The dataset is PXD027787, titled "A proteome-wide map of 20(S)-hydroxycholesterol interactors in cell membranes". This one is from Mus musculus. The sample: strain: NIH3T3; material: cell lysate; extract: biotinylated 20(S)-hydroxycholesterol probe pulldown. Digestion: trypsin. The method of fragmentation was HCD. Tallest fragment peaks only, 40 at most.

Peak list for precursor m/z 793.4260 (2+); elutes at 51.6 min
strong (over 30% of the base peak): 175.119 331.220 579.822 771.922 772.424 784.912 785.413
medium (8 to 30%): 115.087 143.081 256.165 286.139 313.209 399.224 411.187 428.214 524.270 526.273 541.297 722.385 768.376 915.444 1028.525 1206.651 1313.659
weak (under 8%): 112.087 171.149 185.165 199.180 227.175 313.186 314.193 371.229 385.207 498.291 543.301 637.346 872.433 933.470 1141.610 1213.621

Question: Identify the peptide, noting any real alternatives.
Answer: [+43.0058]-VLGDLIFNQPDRR
Probability correct: 85%

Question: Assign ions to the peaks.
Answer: 112.087: imm. R-17, 115.087: a1, 143.081: b1, 175.119: y1, 199.180: int LI-28, 227.175: int LI, 256.165: b2, 286.139: int LGD, 313.186: b3, 313.209: y2-18, 314.193: y2-17, 331.220: y2, 399.224: int LGDL, 428.214: b4, 526.273: y4-17, 541.297: b5, 543.301: y4, 579.822: y9(2+), 722.385: y12(2+), 768.376: y6-17, 784.912: precursor-17(2+), 785.413: precursor-17(2+)+i, 915.444: y7-17, 1028.525: y8-17, 1141.610: y9-17, 1313.659: y11-17

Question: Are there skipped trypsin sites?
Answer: n = 1; after R12.

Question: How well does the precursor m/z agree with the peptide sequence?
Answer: The error is +0.1 ppm relative to the theoretical m/z of 793.4259.

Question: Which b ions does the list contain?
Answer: b1, b2, b3, b4 and b5.